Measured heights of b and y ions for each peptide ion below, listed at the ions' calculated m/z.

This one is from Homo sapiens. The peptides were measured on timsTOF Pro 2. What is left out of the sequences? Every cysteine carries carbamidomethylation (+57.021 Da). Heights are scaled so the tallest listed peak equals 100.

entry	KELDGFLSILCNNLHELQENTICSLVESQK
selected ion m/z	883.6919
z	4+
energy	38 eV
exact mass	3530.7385
1371.665,67 "b23^2"
1291.650,91 "b22^2"
1265.107,73 "y21^2"
1208.565,57 "y20^2"
1184.584,72 "b20^2"
1164.593,30 "y10"
1128.550,35 "y19^2"
1127.562,30 "b19^2"
1116.630,51 "b10"
1063.545,50 "y9"
1063.041,56 "b18^2"
1003.546,36 "b9"
999.012,75 "b17^2"
950.461,58 "y8"
890.462,38 "b8"
877.948,83 "b15^2"
803.430,74 "b7"
790.430,61 "y7"
752.877,89 "b13^2"
703.398,47 "y6"
695.855,68 "b12^2"
690.346,91 "b6"
590.314,81 "y5"
582.800,71 "y10^2"
532.276,100 "y9^2"
491.246,75 "y4"
486.256,7 "b4"
475.734,57 "y8^2"
362.203,46 "y3"

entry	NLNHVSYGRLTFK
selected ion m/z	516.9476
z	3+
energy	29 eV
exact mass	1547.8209
1154.607,22 "b10"
1070.599,35 "y9"
1041.522,19 "b9"
971.531,99 "y8"
885.421,32 "b8"
884.499,50 "y7"
721.436,33 "y6"
717.896,58 "y12^2"
701.865,50 "b12^2"
665.337,24 "b6"
661.354,100 "y11^2"
628.331,66 "b11^2"
604.333,74 "y10^2"
578.305,29 "b5"
577.807,40 "b10^2"
535.803,52 "y9^2"
521.265,41 "b9^2"
508.313,14 "y4"
486.269,76 "y8^2"
479.236,68 "b4"
442.753,46 "y7^2"
395.229,19 "y3"
342.177,22 "b3"
294.181,42 "y2"

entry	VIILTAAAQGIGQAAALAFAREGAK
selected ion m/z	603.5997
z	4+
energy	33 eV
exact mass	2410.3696
1175.653,27 "y12"
1104.616,38 "y11"
1033.579,42 "y10"
987.032,55 "y21^2"
962.542,48 "y9"
938.567,51 "b10"
900.989,70 "y19^2"
865.471,45 "y18^2"
849.458,51 "y8"
829.952,38 "y17^2"
778.421,27 "y7"
765.923,99 "y16^2"
737.412,60 "y15^2"
682.450,60 "b7"
680.870,80 "y14^2"
652.359,56 "y13^2"
631.352,46 "y6"
588.330,100 "y12^2"
560.315,67 "y5"
517.293,93 "y10^2"
213.160,71 "b2"

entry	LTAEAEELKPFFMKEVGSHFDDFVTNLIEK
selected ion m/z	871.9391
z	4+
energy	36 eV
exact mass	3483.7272
1548.755,23 "b27^2"
1492.213,20 "b26^2"
1340.673,34 "y11"
1335.133,27 "b23^2"
1250.615,48 "y21^2"
1229.641,23 "b11"
1193.605,46 "y10"
1128.554,47 "y19^2"
1078.578,29 "y9"
1073.038,21 "b19^2"
989.499,57 "y17^2"
985.520,28 "b9"
963.551,53 "y8"
932.482,6 "b16^2"
925.452,61 "y16^2"
860.931,46 "y15^2"
857.425,41 "b8"
818.426,74 "b14^2"
816.483,97 "y7"
744.341,54 "b7"
717.414,29 "y6"
670.840,100 "y11^2"
615.324,50 "b11^2"
615.298,18 "b6"
493.264,52 "b9^2"
486.256,18 "b5"
415.219,41 "b4"
389.239,73 "y3"
286.176,42 "b3"
276.155,80 "y2"
215.139,73 "b2"